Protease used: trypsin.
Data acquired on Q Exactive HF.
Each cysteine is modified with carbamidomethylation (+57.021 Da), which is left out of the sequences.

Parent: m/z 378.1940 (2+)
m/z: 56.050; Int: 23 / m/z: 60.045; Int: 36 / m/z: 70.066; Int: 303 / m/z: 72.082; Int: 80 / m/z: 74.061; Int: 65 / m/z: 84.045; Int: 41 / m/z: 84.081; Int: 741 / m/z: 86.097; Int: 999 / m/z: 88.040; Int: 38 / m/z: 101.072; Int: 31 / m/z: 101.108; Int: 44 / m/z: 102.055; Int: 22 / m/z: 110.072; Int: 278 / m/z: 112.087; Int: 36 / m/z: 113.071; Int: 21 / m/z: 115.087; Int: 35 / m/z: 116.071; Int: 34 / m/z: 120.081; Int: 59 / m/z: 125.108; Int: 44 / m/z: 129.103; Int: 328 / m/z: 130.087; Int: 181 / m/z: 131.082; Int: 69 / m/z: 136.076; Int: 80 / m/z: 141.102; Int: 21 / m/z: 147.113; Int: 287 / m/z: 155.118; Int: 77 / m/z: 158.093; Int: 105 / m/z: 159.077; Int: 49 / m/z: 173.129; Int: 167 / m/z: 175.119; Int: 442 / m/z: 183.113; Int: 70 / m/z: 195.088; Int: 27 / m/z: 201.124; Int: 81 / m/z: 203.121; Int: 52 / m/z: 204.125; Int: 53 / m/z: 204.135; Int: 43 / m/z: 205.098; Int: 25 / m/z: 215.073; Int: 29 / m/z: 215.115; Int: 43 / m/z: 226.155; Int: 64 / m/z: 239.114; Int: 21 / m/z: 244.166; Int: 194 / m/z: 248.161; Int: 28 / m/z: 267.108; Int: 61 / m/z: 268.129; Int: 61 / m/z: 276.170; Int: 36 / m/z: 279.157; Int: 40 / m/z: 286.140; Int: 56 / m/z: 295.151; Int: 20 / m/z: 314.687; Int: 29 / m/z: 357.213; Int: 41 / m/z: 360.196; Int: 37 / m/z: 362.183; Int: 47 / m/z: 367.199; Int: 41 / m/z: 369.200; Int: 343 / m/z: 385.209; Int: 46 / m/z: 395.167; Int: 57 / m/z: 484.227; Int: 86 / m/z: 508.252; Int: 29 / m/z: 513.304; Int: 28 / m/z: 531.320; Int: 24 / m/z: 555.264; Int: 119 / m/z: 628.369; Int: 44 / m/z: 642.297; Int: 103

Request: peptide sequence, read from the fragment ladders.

The precursor sits at m/z 378.1940 with charge 2+, so the neutral mass is 754.373 Da.

y ions read from the C-terminal end; the starting point is water plus a proton (19.018):
y1 175.119: +156.101 = R
y3 369.200: +194.081 = maybe G + H; order not shown
y4 484.227: +115.027 = D
y5 555.264: +71.037 = A
y6 642.297: +87.033 = S
The last y ion falls 113.08 short of MH+, which corresponds to L/I

These steps get as far as LSAD<194.081>R, leaving the gaps open. Any L could be I.

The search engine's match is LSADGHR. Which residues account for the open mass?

- GH: calculated 194.080, observed 194.081
Peptide mass: 754.372 Da (calculated).

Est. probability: 0.99
Peak labels: 60.045 -> immonium S, 86.097 -> immonium L/I, 88.040 -> immonium D, 110.072 -> immonium H, 112.087 -> immonium R-NH3, 131.082 -> internal SA-CO, 158.093 -> y1-NH3, 159.077 -> internal SA, 173.129 -> a2, 175.119 -> y1, 183.113 -> b2-H2O, 195.088 -> internal GH, 201.124 -> b2, 244.166 -> a3, 295.151 -> y2-NH3, 369.200 -> y3, 484.227 -> y4, 555.264 -> y5, 642.297 -> y6